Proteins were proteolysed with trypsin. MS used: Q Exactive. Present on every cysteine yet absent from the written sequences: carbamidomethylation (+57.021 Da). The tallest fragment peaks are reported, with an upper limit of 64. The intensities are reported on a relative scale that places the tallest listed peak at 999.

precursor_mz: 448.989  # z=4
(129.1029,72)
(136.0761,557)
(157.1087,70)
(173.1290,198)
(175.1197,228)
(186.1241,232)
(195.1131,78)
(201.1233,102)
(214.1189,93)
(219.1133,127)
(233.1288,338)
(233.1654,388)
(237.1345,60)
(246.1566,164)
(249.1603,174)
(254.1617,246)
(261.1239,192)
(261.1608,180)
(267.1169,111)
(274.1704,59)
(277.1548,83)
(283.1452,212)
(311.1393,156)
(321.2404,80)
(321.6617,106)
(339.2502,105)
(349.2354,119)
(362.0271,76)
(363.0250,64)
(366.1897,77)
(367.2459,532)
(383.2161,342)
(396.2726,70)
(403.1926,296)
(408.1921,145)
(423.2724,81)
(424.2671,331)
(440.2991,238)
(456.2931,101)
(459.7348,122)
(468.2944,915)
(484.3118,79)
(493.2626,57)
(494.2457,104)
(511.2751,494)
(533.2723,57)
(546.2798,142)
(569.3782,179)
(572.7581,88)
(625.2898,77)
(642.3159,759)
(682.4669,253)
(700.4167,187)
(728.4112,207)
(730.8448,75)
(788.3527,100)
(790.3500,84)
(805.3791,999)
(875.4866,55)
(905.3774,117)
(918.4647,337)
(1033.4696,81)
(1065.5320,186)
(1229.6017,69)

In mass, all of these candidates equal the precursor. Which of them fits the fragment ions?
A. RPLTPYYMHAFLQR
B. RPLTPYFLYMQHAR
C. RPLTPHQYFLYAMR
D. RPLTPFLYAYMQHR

Select B (RPLTPYFLYMQHAR). Number of matched b and y ions: 8 for A, 18 for B, 5 for C and 7 for D.

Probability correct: 99%
Marked peaks: 175.1197 is y1, 246.1566 is y2, 383.2161 is y3, 511.2751 is y4, 642.3159 is y5, 321.6617 is y5^2, 805.3791 is y6, 403.1926 is y6^2, 918.4647 is y7, 459.7348 is y7^2, 1065.5320 is y8, 533.2723 is y8^2, 546.2798 is y13^3, 254.1617 is b2, 367.2459 is b3, 468.2944 is b4, 728.4112 is b6, 875.4866 is b7, 157.1087 is y1-18, 366.1897 is y3-17, 493.2626 is y4-18, 494.2457 is y4-17, 625.2898 is y5-17, 788.3527 is y6-17, 237.1345 is b2-17, 349.2354 is b3-18, 274.1704 is b5-18^2, 339.2502 is a3, 440.2991 is a4, 700.4167 is a6, 233.1288 is internal PY-28, 233.1654 is internal FL-28, 249.1603 is internal LY-28, 261.1239 is internal PY, 261.1608 is internal FL, 277.1548 is internal LY, 283.1452 is internal YF-28, 311.1393 is internal YF, 408.1921 is internal PYF, 136.0761 is imm Y